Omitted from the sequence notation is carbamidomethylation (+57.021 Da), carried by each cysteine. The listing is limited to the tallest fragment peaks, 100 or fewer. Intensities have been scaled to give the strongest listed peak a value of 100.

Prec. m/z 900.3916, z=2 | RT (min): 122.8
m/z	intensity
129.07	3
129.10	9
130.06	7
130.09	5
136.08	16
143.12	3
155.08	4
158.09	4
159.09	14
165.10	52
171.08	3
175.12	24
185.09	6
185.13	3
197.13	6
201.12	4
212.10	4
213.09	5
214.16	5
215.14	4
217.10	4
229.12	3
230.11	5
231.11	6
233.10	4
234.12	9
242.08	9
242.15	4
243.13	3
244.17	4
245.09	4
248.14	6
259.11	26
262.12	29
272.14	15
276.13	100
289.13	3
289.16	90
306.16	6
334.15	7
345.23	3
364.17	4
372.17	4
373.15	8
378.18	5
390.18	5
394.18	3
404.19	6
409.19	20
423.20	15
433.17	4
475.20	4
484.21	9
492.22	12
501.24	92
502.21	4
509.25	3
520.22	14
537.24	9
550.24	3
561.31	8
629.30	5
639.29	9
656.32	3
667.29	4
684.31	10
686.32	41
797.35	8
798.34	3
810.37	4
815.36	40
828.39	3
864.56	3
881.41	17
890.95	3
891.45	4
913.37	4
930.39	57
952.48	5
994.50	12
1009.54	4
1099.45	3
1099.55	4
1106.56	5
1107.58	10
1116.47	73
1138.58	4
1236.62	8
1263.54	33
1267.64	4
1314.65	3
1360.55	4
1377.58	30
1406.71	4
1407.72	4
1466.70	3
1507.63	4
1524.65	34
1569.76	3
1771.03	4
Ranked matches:
1. FQFNFWDEGQPDNR [confident]
Mods: none; Precursor mass error: -0.7 ppm; Explained intensity: 71%; Cleavages seen: 12 of 13; Residues whose order the peaks leave open: F1-Q2
Ions assigned: [(158.09, "y1-NH3"), (159.09, "imm. W"), (175.12, "y1"), (185.09, "int. PD-CO"), (213.09, "int. PD"), (234.12, "int. FN-CO"), (248.14, "a2"), (259.11, "b2-NH3"), (262.12, "int. FN"), (272.14, "y2-NH3"), (276.13, "b2"), (289.16, "y2"), (306.16, "int. FW-CO"), (334.15, "int. FW"), (390.18, "int. QFN"), (404.19, "y3"), (409.19, "int. FNF"), (423.20, "b3"), (484.21, "y4-NH3"), (501.24, "y4"), (509.25, "a4"), (520.22, "b4-NH3"), (537.24, "b4"), (629.30, "y5"), (656.32, "a5"), (667.29, "b5-NH3"), (684.31, "b5"), (686.32, "y6"), (797.35, "y7-H2O"), (798.34, "y7-NH3"), (815.36, "y7"), (913.37, "y8-NH3"), (930.39, "y8"), (1099.45, "y9-NH3"), (1116.47, "y9"), (1263.54, "y10"), (1360.55, "y11-NH3"), (1377.58, "y11"), (1507.63, "y12-NH3"), (1524.65, "y12")]

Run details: Source species: Dicentrarchus labrax. Digest: trypsin. Tandem mass spectra were obtained on Q Exactive.